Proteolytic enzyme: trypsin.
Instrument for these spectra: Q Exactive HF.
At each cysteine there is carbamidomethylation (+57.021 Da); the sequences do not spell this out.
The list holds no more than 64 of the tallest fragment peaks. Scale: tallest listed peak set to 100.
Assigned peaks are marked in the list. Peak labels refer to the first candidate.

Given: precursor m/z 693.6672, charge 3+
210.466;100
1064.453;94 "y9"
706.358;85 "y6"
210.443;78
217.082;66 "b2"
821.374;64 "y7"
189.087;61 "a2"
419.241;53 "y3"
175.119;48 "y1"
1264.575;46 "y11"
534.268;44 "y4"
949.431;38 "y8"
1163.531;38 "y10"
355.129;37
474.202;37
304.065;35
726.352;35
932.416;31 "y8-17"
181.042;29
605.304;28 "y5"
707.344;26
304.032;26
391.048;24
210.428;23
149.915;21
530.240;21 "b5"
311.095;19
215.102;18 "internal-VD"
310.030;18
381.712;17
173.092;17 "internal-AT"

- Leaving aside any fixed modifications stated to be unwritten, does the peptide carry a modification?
  Nope.

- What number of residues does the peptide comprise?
  19 residues.

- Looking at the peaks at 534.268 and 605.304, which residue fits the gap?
  The interval measures 71.036 and matches alanine (A), residue mass 71.037.

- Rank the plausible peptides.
  1. SEVDVATITVDQDTADMLR | 0.99

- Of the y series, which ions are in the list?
  y1, y3, y4, y5, y6, y7, y8, y9, y10 and y11.